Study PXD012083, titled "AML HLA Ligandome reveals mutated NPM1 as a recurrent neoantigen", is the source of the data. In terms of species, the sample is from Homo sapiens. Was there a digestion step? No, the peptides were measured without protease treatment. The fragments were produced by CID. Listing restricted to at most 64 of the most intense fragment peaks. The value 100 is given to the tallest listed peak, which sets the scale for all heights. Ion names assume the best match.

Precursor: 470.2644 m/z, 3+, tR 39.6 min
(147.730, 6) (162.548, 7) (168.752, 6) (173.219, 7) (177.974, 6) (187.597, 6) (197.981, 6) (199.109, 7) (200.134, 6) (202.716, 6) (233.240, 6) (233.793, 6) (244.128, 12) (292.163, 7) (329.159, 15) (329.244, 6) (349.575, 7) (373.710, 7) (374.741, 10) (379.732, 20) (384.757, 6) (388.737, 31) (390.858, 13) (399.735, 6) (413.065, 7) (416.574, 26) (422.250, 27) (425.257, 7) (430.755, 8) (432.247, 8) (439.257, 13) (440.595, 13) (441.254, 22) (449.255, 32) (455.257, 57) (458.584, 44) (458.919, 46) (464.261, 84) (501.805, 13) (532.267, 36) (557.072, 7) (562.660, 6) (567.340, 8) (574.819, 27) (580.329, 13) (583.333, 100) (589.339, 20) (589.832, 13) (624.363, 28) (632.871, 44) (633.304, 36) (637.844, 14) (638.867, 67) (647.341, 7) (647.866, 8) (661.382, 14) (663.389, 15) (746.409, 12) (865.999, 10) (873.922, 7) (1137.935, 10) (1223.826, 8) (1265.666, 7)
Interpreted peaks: 244.128: b3, 373.710: y7++, 379.732: b7-H2O++, 388.737: b7++, 422.250: y11+++, 430.755: b8-NH3++, 439.257: b8++, 441.254: y12+++, 464.261: precursor-H2O+++, 501.805: y9++, 532.267: y5, 574.819: y10-NH3++, 580.329: b11-H2O++, 583.333: y10++, 589.339: b11++, 624.363: y11-NH3++, 632.871: y11++, 638.867: b12++, 661.382: y12++, 663.389: b6, 746.409: y7
Candidate: SGVYKKLTGKDVN 0.99
Precursor error: -0.6 ppm
Explained intensity: 54%
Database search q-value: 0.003
Taxon: Homo sapiens
Measured neutral mass: 1407.771 Da
Order taken from the database: G9-D11